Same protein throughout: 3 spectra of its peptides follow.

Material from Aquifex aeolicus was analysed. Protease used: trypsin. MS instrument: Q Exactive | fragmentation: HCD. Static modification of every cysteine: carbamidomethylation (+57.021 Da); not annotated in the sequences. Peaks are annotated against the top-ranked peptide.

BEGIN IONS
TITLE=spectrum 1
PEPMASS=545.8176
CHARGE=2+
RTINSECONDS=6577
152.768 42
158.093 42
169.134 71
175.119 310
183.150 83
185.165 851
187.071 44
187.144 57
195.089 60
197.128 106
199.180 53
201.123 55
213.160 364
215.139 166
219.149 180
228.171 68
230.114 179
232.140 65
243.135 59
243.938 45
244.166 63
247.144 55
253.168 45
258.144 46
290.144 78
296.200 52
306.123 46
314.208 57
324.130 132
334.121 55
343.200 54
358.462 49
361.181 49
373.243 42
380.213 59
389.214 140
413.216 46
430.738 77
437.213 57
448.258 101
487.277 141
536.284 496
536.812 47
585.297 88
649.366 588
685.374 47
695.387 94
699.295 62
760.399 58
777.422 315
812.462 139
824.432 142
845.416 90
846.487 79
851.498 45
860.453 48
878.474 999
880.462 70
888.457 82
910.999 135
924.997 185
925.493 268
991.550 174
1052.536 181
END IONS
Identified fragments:
ion	m/z
y1	175.119
y2	290.144
y3	389.214
y4	536.284
y5	649.366
y6	777.422
y7	878.474
y8	991.550
b2	213.160
b3	314.208
y1-NH3	158.093
y6-NH3	760.399
y6-H2O(2+)	380.213
y7-H2O	860.453
y7-H2O(2+)	430.738
y8-H2O(2+)	487.277
b3-H2O	296.200
a2	185.165
p-H2O(2+)	536.812
int(LT-CO)	187.144
int(LT-H2O)	197.128
int(LT)	215.139
int(FV-CO)	219.149
int(TQ)	230.114
int(FV)	247.144
int(LTQ)	343.200
Top hit: VLTQLFVDR
Confidence: 99%

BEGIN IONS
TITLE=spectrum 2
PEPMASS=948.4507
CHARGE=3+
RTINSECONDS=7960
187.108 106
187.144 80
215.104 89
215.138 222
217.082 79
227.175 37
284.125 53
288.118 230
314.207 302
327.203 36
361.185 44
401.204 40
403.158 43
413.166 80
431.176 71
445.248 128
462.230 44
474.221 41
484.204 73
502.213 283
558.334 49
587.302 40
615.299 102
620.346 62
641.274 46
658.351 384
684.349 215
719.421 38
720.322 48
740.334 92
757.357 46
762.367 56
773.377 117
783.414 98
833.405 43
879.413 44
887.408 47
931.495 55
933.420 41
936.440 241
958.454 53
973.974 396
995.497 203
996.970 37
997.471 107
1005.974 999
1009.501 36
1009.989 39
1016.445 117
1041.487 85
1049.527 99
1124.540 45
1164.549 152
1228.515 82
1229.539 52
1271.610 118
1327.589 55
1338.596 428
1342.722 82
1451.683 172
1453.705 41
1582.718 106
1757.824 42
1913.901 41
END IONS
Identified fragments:
ion	m/z
y5	587.302
y6	684.349
y7	783.414
y9	995.497
y10	1124.540
y11	1271.610
y17	1913.901
y18(2+)	1005.974
y19(2+)	1041.487
b2	215.104
b4	431.176
b5	502.213
b6	615.299
b7	762.367
b8	833.405
y7-CH4SO	719.421
y9-CH4SO	931.495
y18-CH4SO(2+)	973.974
y18-H2O(2+)	996.970
y18-NH3(2+)	997.471
b3-H2O	284.125
b4-H2O	413.166
b5-H2O	484.204
b10-H2O	1009.501
a2	187.108
a5	474.221
int(SEA)	288.118
int(SEAI)	401.204
int(PPNCTA)	641.274
Top hit: DVSEAIFAPPNCTAVFEPDVPHM(+15.99)GVK
Confidence: 99%

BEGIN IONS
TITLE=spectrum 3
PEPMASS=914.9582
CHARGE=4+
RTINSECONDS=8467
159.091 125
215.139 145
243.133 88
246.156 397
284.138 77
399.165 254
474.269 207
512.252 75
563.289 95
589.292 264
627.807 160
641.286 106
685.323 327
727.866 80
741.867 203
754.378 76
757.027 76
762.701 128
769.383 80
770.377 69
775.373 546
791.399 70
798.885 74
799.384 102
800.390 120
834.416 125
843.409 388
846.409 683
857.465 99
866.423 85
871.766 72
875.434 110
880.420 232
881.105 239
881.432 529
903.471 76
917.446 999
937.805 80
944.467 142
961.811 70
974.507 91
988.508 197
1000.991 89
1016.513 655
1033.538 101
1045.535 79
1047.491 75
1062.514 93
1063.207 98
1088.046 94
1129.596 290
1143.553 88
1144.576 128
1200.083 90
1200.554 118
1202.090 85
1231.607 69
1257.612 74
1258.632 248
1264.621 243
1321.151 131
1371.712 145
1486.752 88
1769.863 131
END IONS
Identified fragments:
ion	m/z
y2	246.156
y4	474.269
y5	589.292
y6	775.373
y7	846.409
y8	917.446
y9	1016.513
y10	1129.596
y11	1258.632
y12	1371.712
y13	1486.752
y15	1769.863
y19(2+)	1088.046
y20(2+)	1144.576
y21(2+)	1202.090
b9	857.465
b10	988.508
b11(2+)	563.289
b12(2+)	627.807
b13(2+)	685.323
b14(2+)	741.867
b15(2+)	770.377
b16(2+)	798.885
b17(2+)	880.420
b18(2+)	944.467
b21(2+)	1143.553
b21(3+)	762.701
b22(2+)	1200.083
b22(3+)	800.390
b23(2+)	1264.621
b23(3+)	843.409
b24(2+)	1321.151
b24(3+)	881.105
b26(3+)	937.805
y22-H2O(2+)	1257.612
int(IE-CO)	215.139
int(IE)	243.133
int(PW)	284.138
int(PWD)	399.165
int(PWDI)	512.252
int(PWDIEI)	754.378
W immonium	159.091
b16(2+) isotope	799.384
b24(3+) isotope	881.432
Top hit: KGTVDVSGLMHEDIGGYKPWDIEIVAAWDIDAR
Confidence: 99%

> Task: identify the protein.
Myo-inositol-1-phosphate synthase GAPDH-like domain-containing protein (aq_1763, O67641).

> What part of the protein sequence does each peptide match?
KGTVDVSGLMHEDIGGYKPWDIEIVAAWDIDAR (25-57), DVSEAIFAPPNCTAVFEPDVPHMGVK (62-87), VLTQLFVDR (203-211).

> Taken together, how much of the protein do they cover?
19% (68 of 364 residues).